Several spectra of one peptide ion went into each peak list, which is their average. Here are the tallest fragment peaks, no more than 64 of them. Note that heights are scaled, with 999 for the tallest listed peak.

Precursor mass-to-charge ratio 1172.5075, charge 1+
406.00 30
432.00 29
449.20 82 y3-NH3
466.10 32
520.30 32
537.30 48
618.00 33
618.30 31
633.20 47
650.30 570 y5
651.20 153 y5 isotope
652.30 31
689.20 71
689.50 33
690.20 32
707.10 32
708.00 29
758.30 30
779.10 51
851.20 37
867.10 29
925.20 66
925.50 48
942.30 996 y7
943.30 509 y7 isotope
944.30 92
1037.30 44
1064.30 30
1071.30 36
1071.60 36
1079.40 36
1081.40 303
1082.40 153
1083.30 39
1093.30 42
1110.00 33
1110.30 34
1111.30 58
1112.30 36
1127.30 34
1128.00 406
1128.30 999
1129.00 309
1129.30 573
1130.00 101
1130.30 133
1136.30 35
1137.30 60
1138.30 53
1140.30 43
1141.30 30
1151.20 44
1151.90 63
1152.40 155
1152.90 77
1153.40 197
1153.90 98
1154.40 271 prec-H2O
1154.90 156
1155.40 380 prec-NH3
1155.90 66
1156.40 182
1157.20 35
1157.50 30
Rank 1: TEYELAC[+57.0215]MR, confident
PTMs: carbamidomethylation on C7 | Bond coverage: 2 of 8 | Source protein: Xaa-Pro dipeptidase (pepQ, P21165) | Location: 163-171

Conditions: The origin of the sample is Escherichia coli. How were the ions fragmented? By CID. MS2 resolution: low (0.5 m/z tolerance).